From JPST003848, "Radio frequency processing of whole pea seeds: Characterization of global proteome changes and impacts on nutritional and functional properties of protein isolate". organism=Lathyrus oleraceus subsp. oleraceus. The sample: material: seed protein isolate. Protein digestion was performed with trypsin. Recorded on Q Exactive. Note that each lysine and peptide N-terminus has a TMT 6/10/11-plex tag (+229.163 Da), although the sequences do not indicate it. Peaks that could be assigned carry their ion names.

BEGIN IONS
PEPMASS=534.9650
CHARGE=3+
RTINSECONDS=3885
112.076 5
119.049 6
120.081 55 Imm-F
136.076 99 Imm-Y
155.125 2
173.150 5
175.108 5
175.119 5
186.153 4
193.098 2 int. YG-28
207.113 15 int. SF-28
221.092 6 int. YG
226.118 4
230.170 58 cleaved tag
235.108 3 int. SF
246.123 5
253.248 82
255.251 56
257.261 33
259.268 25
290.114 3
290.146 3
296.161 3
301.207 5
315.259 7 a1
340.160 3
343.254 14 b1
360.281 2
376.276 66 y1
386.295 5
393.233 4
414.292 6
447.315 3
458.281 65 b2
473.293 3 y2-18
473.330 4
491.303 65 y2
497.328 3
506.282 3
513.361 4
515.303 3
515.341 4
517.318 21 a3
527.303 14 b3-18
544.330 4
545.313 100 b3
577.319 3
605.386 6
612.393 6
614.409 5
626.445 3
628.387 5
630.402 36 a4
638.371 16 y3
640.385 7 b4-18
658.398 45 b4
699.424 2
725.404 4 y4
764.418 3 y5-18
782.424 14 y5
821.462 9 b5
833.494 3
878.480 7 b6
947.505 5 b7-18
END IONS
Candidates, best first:
1. LDSIYGSFDK | 99%
Modified residues: only the fixed ones
Molecular formula: C68[13C]8H117N13[15N]2O22
Mass error: +1.6 ppm
Share of listed intensity explained: 69%
Bond coverage: 9 of 9
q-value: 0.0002
Residues the ladder does not order: none